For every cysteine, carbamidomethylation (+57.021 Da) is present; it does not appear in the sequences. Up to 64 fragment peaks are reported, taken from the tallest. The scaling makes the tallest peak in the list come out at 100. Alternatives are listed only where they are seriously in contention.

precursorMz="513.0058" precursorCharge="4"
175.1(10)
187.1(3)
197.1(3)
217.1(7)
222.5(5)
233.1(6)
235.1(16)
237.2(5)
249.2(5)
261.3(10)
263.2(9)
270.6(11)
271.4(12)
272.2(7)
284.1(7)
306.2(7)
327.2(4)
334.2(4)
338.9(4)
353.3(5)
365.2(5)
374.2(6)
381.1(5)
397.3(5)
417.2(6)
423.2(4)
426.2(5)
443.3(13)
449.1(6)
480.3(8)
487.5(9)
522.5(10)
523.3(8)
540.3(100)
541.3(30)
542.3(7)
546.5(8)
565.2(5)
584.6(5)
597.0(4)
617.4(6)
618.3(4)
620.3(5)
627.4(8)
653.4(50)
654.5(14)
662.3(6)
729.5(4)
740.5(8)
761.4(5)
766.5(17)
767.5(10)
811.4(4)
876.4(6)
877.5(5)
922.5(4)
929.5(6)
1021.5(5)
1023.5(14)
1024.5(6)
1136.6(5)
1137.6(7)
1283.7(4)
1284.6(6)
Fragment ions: 175.1 -> y1; 306.2 -> y2; 443.3 -> y3; 540.3 -> y4; 270.6 -> y4^2+; 653.4 -> y5; 327.2 -> y5^2+; 766.5 -> y6; 263.2 -> b2; 627.4 -> b5; 740.5 -> b6; 811.4 -> b7; 1023.5 -> b9; 1283.7 -> b11; 426.2 -> y3-17; 235.1 -> a2; 334.2 -> a3; 541.3 -> y4 isotope; 654.5 -> y5 isotope; 767.5 -> y6 isotope; 1024.5 -> b9 isotope
Best match: FDVHQLAN(-17.03)DPYLLPHMR
Confidence: likely
Measured neutral mass: 2047.994 Da

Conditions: Sample: Homo sapiens. Proteolysis was carried out with trypsin. These spectra were measured on Orbitrap Fusion Lumos. Low-resolution MS/MS; allow 0.5 m/z on fragment masses.